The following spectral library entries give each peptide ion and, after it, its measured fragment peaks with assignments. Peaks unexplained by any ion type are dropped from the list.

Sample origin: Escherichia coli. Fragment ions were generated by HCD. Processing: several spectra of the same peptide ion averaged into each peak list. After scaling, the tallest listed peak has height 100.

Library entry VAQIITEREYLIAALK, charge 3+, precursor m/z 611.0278
129.10 66 y1-18
130.09 44 y1-17
136.08 37 Imm-Y
143.12 87 a2
147.11 76 y1
171.11 69 b2
260.20 48 y2
299.17 57 b3
310.21 24 internal-IIT-18
328.22 36 internal-IIT
331.23 29 y3
402.27 33 y4
653.87 63 y11^2
710.41 100 y12^2
766.96 89 y13^2
822.48 28 y14-17^2
830.99 68 y14^2
866.51 62 y15^2
Reliability: confident, 99%

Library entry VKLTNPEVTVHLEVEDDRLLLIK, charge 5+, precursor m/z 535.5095
187.15 22 y3^2
211.15 19 b2-17
228.17 17 b2
260.20 23 y2
435.80 100 y7^2
442.31 17 b4
526.30 17 internal-PEVTV
531.64 35 y13^3
539.32 24 b5-17
556.35 43 b5
598.35 25 y15^3
631.37 61 y16^3
640.34 17 b17^3
671.89 23 y11^2
706.74 25 y18^3
728.43 43 y12^2
796.96 48 y13^2
846.49 18 y14^2
897.02 20 y15^2
Reliability: confident, 99%